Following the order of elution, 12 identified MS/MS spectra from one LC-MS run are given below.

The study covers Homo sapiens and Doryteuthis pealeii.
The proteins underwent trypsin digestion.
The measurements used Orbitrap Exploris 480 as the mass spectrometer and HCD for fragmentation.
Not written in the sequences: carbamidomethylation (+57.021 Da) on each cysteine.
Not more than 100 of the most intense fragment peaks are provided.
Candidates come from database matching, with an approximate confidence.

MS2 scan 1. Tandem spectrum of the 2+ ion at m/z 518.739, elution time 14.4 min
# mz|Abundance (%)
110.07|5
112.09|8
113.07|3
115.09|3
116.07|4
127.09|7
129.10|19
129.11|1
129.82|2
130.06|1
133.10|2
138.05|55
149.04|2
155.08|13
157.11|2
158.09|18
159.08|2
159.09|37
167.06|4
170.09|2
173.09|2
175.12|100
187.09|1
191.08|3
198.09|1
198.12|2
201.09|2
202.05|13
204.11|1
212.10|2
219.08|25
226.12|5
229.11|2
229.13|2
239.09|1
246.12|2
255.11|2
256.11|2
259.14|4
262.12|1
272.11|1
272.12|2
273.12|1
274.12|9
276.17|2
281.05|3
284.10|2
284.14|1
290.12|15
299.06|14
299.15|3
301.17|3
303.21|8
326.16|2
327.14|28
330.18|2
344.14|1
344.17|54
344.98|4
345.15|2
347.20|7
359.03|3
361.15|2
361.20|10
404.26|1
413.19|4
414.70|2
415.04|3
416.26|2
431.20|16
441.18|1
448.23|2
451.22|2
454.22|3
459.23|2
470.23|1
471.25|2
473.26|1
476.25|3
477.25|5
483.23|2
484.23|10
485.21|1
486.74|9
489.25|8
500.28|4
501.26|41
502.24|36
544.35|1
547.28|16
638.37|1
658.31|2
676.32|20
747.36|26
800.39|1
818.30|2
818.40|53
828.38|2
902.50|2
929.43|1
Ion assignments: 175.12 = y1 | 276.17 = y2 | 347.20 = y3 | 476.25 = y4 | 547.28 = y5 | 676.32 = y6 | 747.36 = y7 | 818.40 = y8 | 219.08 = b2 | 290.12 = b3 | 361.15 = b4 | 157.11 = y1-18 | 158.09 = y1-17 | 259.14 = y2-17 | 330.18 = y3-17 | 658.31 = y6-18 | 800.39 = y8-18 | 272.11 = b3-18 | 191.08 = a2 | 262.12 = a3 | 272.12 = AAE internal | 112.09 = Imm-R-17 | 129.11 = Imm-R
Ranked matches:
* SMAAEAEATR, probability 0.99
Calculated mass: 1035.4655 Da

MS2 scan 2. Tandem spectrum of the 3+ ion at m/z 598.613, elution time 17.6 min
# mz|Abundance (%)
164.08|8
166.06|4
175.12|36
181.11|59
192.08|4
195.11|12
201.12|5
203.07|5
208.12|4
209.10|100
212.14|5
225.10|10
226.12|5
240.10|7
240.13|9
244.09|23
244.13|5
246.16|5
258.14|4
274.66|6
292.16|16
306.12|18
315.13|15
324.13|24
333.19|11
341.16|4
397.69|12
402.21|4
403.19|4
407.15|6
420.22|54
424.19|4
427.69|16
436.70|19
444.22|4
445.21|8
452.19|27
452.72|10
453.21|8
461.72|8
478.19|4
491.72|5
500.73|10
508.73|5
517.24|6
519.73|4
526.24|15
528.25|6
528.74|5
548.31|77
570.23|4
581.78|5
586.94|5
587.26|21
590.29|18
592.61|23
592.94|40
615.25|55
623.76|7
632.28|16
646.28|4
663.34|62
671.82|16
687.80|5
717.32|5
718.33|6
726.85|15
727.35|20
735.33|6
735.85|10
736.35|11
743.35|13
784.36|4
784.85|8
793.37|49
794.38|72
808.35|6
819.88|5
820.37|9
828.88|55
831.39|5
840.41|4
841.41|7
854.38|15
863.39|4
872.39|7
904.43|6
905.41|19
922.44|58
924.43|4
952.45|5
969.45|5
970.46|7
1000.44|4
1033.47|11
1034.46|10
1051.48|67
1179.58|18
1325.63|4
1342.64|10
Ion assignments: 175.12 = y1 | 246.16 = y2 | 333.19 = y3 | 420.22 = y4 | 548.31 = y5 | 274.66 = y5^2+ | 663.34 = y6 | 794.38 = y7 | 397.69 = y7^2+ | 922.44 = y8 | 461.72 = y8^2+ | 1051.48 = y9 | 526.24 = y9^2+ | 1179.58 = y10 | 590.29 = y10^2+ | 1342.64 = y11 | 671.82 = y11^2+ | 735.85 = y12^2+ | 793.37 = y13^2+ | 828.88 = y14^2+ | 209.10 = b2 | 324.13 = b3 | 452.19 = b4 | 615.25 = b5 | 743.35 = b6 | 872.39 = b7 | 436.70 = b7^2+ | 1000.44 = b8 | 500.73 = b8^2+ | 623.76 = b10^2+ | 687.80 = b11^2+ | 402.21 = y4-18 | 403.19 = y4-17 | 904.43 = y8-18 | 905.41 = y8-17 | 452.72 = y8-18^2+ | 453.21 = y8-17^2+ | 1033.47 = y9-18 | 1034.46 = y9-17 | 517.24 = y9-18^2+ | 581.78 = y10-17^2+ | 726.85 = y12-18^2+ | 727.35 = y12-17^2+ | 784.36 = y13-18^2+ | 784.85 = y13-17^2+ | 819.88 = y14-18^2+ | 820.37 = y14-17^2+ | 306.12 = b3-18 | 854.38 = b7-18 | 427.69 = b7-18^2+ | 491.72 = b8-18^2+ | 181.11 = a2 | 424.19 = a4 | 587.26 = a5 | 592.61 = p-18^3+ | 592.94 = p-17^3+ | 240.13 = KE-18 internal | 244.09 = DQ internal | 244.13 = DK internal | 258.14 = KE internal | 292.16 = YK internal | 315.13 = ADQ internal | 407.15 = DQY internal | 478.19 = ADQY internal | 736.35 = y12^2+ iso1
Ranked matches:
* HADQYKEQMDKSSAR, probability 0.99
Calculated mass: 1792.8162 Da

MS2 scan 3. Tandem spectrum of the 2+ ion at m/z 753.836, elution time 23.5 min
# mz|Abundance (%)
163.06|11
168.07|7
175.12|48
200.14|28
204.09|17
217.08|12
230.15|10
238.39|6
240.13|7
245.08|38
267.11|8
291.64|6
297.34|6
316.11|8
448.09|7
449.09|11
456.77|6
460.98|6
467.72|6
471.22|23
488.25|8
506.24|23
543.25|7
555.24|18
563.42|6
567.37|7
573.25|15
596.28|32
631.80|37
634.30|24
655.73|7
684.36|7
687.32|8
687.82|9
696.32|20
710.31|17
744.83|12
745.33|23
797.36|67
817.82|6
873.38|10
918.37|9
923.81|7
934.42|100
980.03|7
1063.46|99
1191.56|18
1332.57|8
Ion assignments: 175.12 = y1 | 506.24 = y4 | 634.30 = y5 | 797.36 = y6 | 934.42 = y7 | 467.72 = y7^2+ | 1063.46 = y8 | 1191.56 = y9 | 596.28 = y9^2+ | 631.80 = y10^2+ | 696.32 = y11^2+ | 245.08 = b2 | 316.11 = b3 | 573.25 = b5 | 710.31 = b6 | 873.38 = b7 | 1332.57 = b11 | 687.32 = y11-18^2+ | 687.82 = y11-17^2+ | 555.24 = b5-18 | 217.08 = a2 | 744.83 = p-18^2+ | 745.33 = p-17^2+ | 200.14 = AK internal | 267.11 = EH internal
Ranked matches:
* DEAKEHYQMAER, probability 0.99
Calculated mass: 1505.6569 Da

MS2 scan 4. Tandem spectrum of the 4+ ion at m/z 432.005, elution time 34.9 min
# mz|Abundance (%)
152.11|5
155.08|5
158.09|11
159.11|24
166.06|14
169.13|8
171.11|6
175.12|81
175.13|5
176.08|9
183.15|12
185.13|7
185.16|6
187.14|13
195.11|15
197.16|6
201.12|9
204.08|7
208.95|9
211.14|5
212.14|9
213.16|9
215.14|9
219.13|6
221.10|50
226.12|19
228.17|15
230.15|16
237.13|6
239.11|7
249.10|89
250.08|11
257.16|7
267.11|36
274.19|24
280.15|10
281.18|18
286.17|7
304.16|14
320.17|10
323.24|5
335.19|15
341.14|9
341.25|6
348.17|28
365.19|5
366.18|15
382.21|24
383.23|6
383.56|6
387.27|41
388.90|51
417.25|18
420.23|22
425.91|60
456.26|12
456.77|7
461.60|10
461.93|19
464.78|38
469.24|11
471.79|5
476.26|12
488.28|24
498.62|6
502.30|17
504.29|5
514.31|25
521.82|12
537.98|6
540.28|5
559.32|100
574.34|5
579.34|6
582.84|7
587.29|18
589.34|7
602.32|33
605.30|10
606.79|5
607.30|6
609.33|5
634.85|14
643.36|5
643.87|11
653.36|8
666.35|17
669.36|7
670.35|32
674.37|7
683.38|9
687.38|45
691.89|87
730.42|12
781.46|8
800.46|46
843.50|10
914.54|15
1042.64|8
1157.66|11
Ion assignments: 175.12 = y1 | 304.16 = y2 | 417.25 = y3 | 488.28 = y4 | 602.32 = y5 | 730.42 = y6 | 843.50 = y7 | 914.54 = y8 | 1042.64 = y9 | 521.82 = y9^2+ | 1157.66 = y10 | 579.34 = y10^2+ | 643.36 = y11^2+ | 691.89 = y12^2+ | 461.60 = y12^3+ | 504.29 = y13^3+ | 537.98 = y14^3+ | 215.14 = b2 | 158.09 = y1-17 | 634.85 = y11-17^2+ | 187.14 = a2 | 341.14 = PQD internal | 469.24 = KPQD internal | 540.28 = PQDKA internal | 653.36 = PQDKAL internal
Ranked matches:
* LTKPQDKALKNAIER, probability 0.99
Calculated mass: 1723.9945 Da

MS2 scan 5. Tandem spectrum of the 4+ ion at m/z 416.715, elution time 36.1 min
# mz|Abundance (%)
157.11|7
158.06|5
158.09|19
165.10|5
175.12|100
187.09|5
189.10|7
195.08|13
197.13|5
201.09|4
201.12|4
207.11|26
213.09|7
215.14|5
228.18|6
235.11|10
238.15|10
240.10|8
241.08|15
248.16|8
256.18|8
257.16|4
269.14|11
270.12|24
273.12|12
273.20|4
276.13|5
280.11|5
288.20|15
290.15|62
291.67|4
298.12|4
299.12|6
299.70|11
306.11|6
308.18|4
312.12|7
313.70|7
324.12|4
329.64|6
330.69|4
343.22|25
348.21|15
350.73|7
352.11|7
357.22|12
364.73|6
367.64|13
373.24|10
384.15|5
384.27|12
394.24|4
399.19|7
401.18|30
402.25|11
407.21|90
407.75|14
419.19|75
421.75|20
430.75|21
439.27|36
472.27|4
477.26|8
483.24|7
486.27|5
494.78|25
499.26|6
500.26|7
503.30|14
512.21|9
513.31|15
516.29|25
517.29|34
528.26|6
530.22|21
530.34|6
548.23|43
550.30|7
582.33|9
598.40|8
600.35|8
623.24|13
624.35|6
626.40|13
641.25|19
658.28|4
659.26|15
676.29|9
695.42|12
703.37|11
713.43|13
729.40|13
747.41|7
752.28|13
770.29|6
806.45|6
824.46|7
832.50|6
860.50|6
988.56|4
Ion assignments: 175.12 = y1 | 290.15 = y2 | 419.19 = y3 | 548.23 = y4 | 676.29 = y5 | 256.18 = b2 | 384.27 = b3 | 513.31 = b4 | 257.16 = b4^2+ | 626.40 = b5 | 313.70 = b5^2+ | 713.43 = b6 | 357.22 = b6^2+ | 860.50 = b7 | 430.75 = b7^2+ | 988.56 = b8 | 494.78 = b8^2+ | 157.11 = y1-18 | 158.09 = y1-17 | 273.12 = y2-17 | 401.18 = y3-18 | 201.09 = y3-18^2+ | 530.22 = y4-18 | 658.28 = y5-18 | 659.26 = y5-17 | 329.64 = y5-18^2+ | 248.16 = b4-18^2+ | 695.42 = b6-18 | 348.21 = b6-18^2+ | 421.75 = b7-18^2+ | 486.27 = b8-17^2+ | 550.30 = b9-17^2+ | 228.18 = a2 | 598.40 = a5 | 832.50 = a7 | 201.12 = LS internal | 207.11 = SF-28 internal | 235.11 = SF internal | 276.13 = FQ internal
Ranked matches:
* RVKELSFQQEEDR, probability 0.99
Calculated mass: 1662.8325 Da

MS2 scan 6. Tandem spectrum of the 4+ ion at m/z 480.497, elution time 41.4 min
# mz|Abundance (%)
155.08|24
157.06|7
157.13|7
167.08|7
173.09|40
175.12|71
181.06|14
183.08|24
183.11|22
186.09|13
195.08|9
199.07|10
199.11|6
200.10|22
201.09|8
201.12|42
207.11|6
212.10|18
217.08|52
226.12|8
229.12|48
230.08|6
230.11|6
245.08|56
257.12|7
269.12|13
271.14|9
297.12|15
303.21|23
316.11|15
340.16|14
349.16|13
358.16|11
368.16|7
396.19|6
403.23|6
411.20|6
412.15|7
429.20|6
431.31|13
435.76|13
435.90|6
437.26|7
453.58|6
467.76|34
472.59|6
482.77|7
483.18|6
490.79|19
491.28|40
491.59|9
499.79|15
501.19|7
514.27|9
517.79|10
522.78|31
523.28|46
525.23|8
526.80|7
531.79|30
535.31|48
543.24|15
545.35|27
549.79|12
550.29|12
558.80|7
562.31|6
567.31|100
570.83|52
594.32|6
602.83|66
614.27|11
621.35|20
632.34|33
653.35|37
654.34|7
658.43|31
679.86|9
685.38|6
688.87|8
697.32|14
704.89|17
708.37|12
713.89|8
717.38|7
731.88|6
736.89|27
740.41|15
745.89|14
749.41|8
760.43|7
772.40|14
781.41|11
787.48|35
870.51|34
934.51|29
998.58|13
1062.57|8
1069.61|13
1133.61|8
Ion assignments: 175.12 = y1 | 303.21 = y2 | 431.31 = y3 | 545.35 = y4 | 658.43 = y5 | 787.48 = y6 | 934.51 = y7 | 467.76 = y7^2+ | 1062.57 = y8 | 531.79 = y8^2+ | 1133.61 = y9 | 567.31 = y9^2+ | 602.83 = y10^2+ | 653.35 = y11^2+ | 435.90 = y11^3+ | 688.87 = y12^2+ | 717.38 = y13^2+ | 745.89 = y14^2+ | 781.41 = y15^2+ | 229.12 = b2 | 358.16 = b3 | 429.20 = b4 | 543.24 = b6 | 614.27 = b7 | 870.51 = y7-64 | 435.76 = y7-64^2+ | 998.58 = y8-64 | 499.79 = y8-64^2+ | 522.78 = y8-18^2+ | 523.28 = y8-17^2+ | 1069.61 = y9-64 | 535.31 = y9-64^2+ | 558.80 = y9-17^2+ | 570.83 = y10-64^2+ | 594.32 = y10-17^2+ | 621.35 = y11-64^2+ | 679.86 = y12-18^2+ | 685.38 = y13-64^2+ | 708.37 = y13-18^2+ | 713.89 = y14-64^2+ | 736.89 = y14-18^2+ | 749.41 = y15-64^2+ | 772.40 = y15-18^2+ | 525.23 = b6-18 | 697.32 = b8-18 | 201.12 = a2 | 155.08 = AT-18 internal | 173.09 = AT internal | 183.08 = EA-18 internal | 186.09 = AGG internal | 200.10 = AQ internal | 201.09 = EA internal | 212.10 = GAT-18 internal | 217.08 = DE-28 internal | 230.11 = GAT internal | 245.08 = DE internal | 257.12 = AGGA internal | 271.14 = AAQ internal | 316.11 = DEA internal
Ranked matches:
* LDEAGGATAAQM[+15.9949]ELNKKR, probability 0.99
Calculated mass: 1917.9578 Da

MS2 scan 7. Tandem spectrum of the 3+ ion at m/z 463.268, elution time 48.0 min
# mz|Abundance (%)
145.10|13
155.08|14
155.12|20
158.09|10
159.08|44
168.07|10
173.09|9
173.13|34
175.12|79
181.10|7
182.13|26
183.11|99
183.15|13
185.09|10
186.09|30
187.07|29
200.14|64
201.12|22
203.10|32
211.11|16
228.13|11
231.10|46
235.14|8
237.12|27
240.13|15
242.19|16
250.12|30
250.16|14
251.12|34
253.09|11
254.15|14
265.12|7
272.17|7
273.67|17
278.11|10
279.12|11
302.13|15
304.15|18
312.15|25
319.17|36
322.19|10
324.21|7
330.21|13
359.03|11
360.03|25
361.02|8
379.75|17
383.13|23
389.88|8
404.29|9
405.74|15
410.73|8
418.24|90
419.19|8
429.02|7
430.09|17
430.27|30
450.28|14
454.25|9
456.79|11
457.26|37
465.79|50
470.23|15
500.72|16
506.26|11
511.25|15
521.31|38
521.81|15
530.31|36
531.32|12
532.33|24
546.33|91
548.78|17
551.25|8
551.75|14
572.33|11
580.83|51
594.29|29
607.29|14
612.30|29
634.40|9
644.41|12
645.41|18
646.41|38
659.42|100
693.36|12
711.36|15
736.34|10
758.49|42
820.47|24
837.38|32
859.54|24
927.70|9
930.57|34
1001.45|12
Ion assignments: 175.12 = y1 | 319.17 = y3 | 418.24 = y4 | 546.33 = y5 | 273.67 = y5^2+ | 659.42 = y6 | 330.21 = y6^2+ | 758.49 = y7 | 379.75 = y7^2+ | 859.54 = y8 | 430.27 = y8^2+ | 930.57 = y9 | 465.79 = y9^2+ | 530.31 = y10^2+ | 580.83 = y11^2+ | 228.13 = b2 | 158.09 = y1-17 | 456.79 = y9-18^2+ | 211.11 = b2-17 | 312.15 = b3-17 | 511.25 = b5-18 | 612.30 = b6-18 | 711.36 = b7-18 | 200.14 = a2 | 457.26 = p-18^3+ | 145.10 = AT-28 internal | 155.08 = AT-18 internal | 173.09 = AT internal | 173.13 = VT-28 internal | 183.11 = VT-18 internal | 201.12 = VT internal | 203.10 = TE-28 internal | 231.10 = TE internal | 242.19 = LK internal | 302.13 = TEA internal
Ranked matches:
* QVTEATVLKVGSR, probability 0.99
Calculated mass: 1386.7831 Da

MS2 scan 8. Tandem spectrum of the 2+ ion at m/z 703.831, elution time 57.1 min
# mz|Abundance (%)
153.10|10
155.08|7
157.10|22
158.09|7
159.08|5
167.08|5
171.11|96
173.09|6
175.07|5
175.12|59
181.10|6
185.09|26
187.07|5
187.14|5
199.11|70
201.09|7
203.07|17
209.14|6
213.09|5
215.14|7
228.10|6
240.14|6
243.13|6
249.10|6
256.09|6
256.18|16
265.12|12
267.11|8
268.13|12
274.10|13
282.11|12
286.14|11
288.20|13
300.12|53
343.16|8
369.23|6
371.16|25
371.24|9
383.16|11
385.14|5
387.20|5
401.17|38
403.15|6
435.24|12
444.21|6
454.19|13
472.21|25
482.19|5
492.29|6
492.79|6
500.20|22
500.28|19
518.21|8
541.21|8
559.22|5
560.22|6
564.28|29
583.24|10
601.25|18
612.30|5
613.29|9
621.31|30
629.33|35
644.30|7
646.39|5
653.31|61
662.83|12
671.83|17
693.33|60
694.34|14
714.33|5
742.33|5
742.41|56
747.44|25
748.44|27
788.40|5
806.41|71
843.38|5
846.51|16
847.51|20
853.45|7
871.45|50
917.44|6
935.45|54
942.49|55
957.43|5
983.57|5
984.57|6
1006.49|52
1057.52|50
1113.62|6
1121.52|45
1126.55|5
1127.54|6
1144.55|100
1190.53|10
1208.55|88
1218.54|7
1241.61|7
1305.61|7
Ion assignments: 175.12 = y1 | 288.20 = y2 | 435.24 = y3 | 564.28 = y4 | 693.33 = y5 | 806.41 = y6 | 935.45 = y7 | 1006.49 = y8 | 1121.52 = y9 | 1208.55 = y10 | 1305.61 = y11 | 653.31 = y11^2+ | 199.11 = b2 | 286.14 = b3 | 401.17 = b4 | 472.21 = b5 | 601.25 = b6 | 714.33 = b7 | 843.38 = b8 | 158.09 = y1-17 | 371.24 = y3-64 | 500.28 = y4-64 | 629.33 = y5-64 | 742.41 = y6-64 | 788.40 = y6-18 | 871.45 = y7-64 | 917.44 = y7-18 | 942.49 = y8-64 | 1057.52 = y9-64 | 1144.55 = y10-64 | 1190.53 = y10-18 | 1241.61 = y11-64 | 621.31 = y11-64^2+ | 644.30 = y11-18^2+ | 181.10 = b2-18 | 268.13 = b3-18 | 383.16 = b4-18 | 454.19 = b5-18 | 583.24 = b6-18 | 171.11 = a2 | 444.21 = a5 | 671.83 = p-64^2+ | 157.10 = PS-28 internal | 159.08 = DA-28 internal | 167.08 = PS-18 internal | 173.09 = AE-28 internal | 175.07 = SD-28 internal | 185.09 = PS internal | 187.07 = DA internal | 201.09 = AE internal | 203.07 = SD internal | 215.14 = EL-28 internal | 243.13 = EL internal | 256.09 = SDA-18 internal | 274.10 = SDA internal | 282.11 = PSD-18 internal | 300.12 = PSD internal | 371.16 = PSDA internal | 403.15 = SDAE internal | 500.20 = PSDAE internal | 613.29 = PSDAEL internal
Ranked matches:
* TPSDAELEEM[+15.9949]IR, probability 0.90
Calculated mass: 1405.6395 Da

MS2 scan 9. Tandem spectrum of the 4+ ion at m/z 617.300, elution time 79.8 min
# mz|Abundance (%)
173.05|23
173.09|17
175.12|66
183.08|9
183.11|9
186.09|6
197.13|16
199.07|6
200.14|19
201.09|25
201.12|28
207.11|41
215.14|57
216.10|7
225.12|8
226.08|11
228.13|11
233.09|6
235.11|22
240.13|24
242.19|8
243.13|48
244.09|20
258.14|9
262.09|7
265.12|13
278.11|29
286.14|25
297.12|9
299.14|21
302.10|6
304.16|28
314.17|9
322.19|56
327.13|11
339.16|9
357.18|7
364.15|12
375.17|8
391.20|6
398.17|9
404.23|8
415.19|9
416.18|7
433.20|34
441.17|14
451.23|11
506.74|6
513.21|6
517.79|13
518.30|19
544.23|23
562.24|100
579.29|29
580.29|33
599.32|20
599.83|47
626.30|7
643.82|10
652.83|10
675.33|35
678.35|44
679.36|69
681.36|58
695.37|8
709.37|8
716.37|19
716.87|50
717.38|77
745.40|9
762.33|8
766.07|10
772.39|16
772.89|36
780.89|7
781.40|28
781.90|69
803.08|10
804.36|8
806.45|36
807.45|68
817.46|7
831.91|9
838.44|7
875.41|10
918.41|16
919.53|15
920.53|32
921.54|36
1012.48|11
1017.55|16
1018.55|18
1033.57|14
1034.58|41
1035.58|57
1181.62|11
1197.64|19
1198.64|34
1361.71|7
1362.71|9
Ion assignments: 175.12 = y1 | 304.16 = y2 | 433.20 = y3 | 562.24 = y4 | 675.33 = y5 | 804.36 = y6 | 918.41 = y7 | 243.13 = b2 | 357.18 = b3 | 652.83 = b11^2+ | 709.37 = b12^2+ | 831.91 = b14^2+ | 544.23 = y4-18 | 225.12 = b2-18 | 339.16 = b3-18 | 643.82 = b11-18^2+ | 215.14 = a2 | 375.17 = IM[+15.9949]N internal
Ranked matches:
* EINEKSTKIM[+15.9949]NIMNELEEER, probability 0.95
Calculated mass: 2465.1778 Da

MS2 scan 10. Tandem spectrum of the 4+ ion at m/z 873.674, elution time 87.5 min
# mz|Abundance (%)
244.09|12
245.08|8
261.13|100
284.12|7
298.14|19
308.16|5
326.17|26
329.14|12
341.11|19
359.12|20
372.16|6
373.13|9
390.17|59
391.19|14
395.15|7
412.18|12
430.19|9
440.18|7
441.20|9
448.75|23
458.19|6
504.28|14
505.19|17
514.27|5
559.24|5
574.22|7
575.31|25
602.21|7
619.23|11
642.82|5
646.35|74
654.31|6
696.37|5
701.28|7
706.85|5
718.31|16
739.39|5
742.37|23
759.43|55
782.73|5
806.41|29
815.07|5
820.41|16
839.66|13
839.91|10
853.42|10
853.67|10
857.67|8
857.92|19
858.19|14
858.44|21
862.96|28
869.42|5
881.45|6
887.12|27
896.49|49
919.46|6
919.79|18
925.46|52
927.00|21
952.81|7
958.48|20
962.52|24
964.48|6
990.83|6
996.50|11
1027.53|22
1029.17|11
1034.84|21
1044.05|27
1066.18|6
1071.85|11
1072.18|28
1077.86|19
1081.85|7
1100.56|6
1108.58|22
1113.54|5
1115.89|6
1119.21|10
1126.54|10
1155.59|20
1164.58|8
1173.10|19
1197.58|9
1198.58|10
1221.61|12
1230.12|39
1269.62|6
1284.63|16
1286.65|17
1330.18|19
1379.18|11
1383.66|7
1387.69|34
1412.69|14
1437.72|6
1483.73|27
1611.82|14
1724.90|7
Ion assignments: 391.19 = y3 | 504.28 = y4 | 575.31 = y5 | 646.35 = y6 | 759.43 = y7 | 896.49 = y8 | 448.75 = y8^2+ | 1027.53 = y9 | 514.27 = y9^2+ | 1155.59 = y10 | 1284.63 = y11 | 642.82 = y11^2+ | 1412.69 = y12 | 706.85 = y12^2+ | 1483.73 = y13 | 742.37 = y13^2+ | 1611.82 = y14 | 806.41 = y14^2+ | 1724.90 = y15 | 862.96 = y15^2+ | 927.00 = y16^2+ | 962.52 = y17^2+ | 1044.05 = y18^2+ | 696.37 = y18^3+ | 1108.58 = y19^2+ | 739.39 = y19^3+ | 1173.10 = y20^2+ | 1230.12 = y21^2+ | 820.41 = y21^3+ | 1286.65 = y22^2+ | 1330.18 = y23^2+ | 887.12 = y23^3+ | 1387.69 = y24^2+ | 925.46 = y24^3+ | 958.48 = y25^3+ | 996.50 = y26^3+ | 1034.84 = y27^3+ | 1077.86 = y28^3+ | 261.13 = b2 | 390.17 = b3 | 505.19 = b4 | 619.23 = b5 | 718.31 = b6 | 1164.58 = y20-17^2+ | 1221.61 = y21-17^2+ | 1379.18 = y24-17^2+ | 326.17 = b3-64 | 372.16 = b3-18 | 441.20 = b4-64 | 602.21 = b5-17 | 654.31 = b6-64 | 701.28 = b6-17 | 857.67 = p-64^4+ | 869.42 = p-17^4+ | 244.09 = NE internal | 245.08 = ED internal | 329.14 = DNV internal | 341.11 = EDN-18 internal | 359.12 = EDN internal | 373.13 = NEE internal | 430.19 = DSLN internal | 458.19 = EDNV internal | 857.92 = p-64^4+ iso1
Ranked matches:
* M[+15.9949]LEDNVDSLNEEYAKLKAQEQMHLAALSER, probability 0.99
Calculated mass: 3490.6708 Da

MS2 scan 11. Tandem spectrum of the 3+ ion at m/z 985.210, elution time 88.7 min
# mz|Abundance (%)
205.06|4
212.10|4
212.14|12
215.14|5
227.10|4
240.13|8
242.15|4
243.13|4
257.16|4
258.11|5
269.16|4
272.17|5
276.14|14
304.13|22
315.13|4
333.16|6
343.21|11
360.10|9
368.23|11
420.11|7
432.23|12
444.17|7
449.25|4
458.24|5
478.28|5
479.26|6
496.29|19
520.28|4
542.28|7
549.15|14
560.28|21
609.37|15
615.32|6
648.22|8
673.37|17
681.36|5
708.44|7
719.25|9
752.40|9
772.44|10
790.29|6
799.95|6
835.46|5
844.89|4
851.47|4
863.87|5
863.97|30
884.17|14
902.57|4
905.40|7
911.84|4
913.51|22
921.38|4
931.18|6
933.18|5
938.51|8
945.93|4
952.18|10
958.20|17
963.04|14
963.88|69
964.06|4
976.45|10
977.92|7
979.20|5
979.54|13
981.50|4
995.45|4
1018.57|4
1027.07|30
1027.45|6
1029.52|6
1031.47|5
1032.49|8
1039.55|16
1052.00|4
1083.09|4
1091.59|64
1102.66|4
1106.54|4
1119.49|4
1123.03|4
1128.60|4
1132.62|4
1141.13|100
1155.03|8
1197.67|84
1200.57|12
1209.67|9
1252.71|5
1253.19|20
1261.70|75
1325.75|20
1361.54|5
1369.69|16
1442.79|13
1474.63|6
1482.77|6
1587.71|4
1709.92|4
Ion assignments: 902.57 = y8 | 1442.79 = y13 | 799.95 = y14^2+ | 835.46 = y15^2+ | 863.97 = y16^2+ | 913.51 = y17^2+ | 963.04 = y18^2+ | 1027.07 = y19^2+ | 1091.59 = y20^2+ | 1141.13 = y21^2+ | 1197.67 = y22^2+ | 1261.70 = y23^2+ | 1325.75 = y24^2+ | 884.17 = y24^3+ | 933.18 = y25^3+ | 952.18 = y26^3+ | 304.13 = b3 | 432.23 = b4 | 560.28 = b5 | 673.37 = b6 | 772.44 = b7 | 1128.60 = b10 | 1709.92 = y16-17 | 1083.09 = y20-17^2+ | 1253.19 = y23-17^2+ | 240.13 = b3-64 | 368.23 = b4-64 | 496.29 = b5-64 | 542.28 = b5-18 | 609.37 = b6-64 | 708.44 = b7-64 | 1209.67 = b11-18 | 276.14 = a3 | 963.88 = p-64^3+ | 979.20 = p-18^3+ | 979.54 = p-17^3+ | 205.06 = GM[+15.9949] internal | 212.10 = PN internal | 215.14 = TI internal | 242.15 = QI internal | 257.16 = KQ internal | 258.11 = EQ internal | 315.13 = NEA internal | 333.16 = GM[+15.9949]K internal | 444.17 = NEAE internal
Ranked matches:
* VGM[+15.9949]KQIVEQVVGARPNEAEVLSTILTR, probability 0.99
Calculated mass: 2952.6066 Da

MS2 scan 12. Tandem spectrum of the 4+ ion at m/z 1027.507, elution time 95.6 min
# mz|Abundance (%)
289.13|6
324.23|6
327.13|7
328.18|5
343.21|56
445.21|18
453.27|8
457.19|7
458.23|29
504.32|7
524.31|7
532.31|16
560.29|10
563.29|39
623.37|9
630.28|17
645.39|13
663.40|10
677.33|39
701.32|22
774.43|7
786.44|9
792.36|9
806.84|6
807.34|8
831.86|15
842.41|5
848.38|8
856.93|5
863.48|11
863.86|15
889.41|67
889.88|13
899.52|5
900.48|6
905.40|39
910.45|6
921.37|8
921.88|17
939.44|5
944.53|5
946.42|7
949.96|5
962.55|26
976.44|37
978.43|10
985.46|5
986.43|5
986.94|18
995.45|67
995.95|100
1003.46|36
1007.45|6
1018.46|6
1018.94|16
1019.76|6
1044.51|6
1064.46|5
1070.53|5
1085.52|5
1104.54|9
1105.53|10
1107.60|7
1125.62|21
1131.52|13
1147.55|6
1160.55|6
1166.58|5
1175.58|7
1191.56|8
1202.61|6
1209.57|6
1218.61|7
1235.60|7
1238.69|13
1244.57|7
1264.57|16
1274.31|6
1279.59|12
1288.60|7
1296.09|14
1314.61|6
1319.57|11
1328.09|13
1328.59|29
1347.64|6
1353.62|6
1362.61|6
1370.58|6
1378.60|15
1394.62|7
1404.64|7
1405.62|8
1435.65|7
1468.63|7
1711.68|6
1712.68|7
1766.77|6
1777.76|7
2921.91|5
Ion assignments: 563.29 = y4 | 677.33 = y5 | 792.36 = y6 | 889.41 = y7 | 445.21 = y7^2+ | 1003.46 = y8 | 1131.52 = y9 | 1328.09 = y22^2+ | 1378.60 = y23^2+ | 663.40 = b6 | 863.48 = b8 | 962.55 = b9 | 1125.62 = b10 | 1238.69 = b11 | 985.46 = y8-18 | 986.43 = y8-17 | 1296.09 = y22-64^2+ | 1319.57 = y22-17^2+ | 532.31 = b5-18 | 645.39 = b6-18 | 774.43 = b7-18 | 944.53 = b9-18 | 1107.60 = b10-18 | 324.23 = LPL internal | 327.13 = NPD internal | 453.27 = PLLE internal | 457.19 = PTEE internal | 524.31 = PLLEA internal | 623.37 = PLLEAV internal | 1328.59 = y22^2+ iso1
Ranked matches:
* EPLPLLEAVYLITPTEESVKCLM[+15.9949]ADFQNPDNPQYR, probability 0.90
Calculated mass: 4106.0017 Da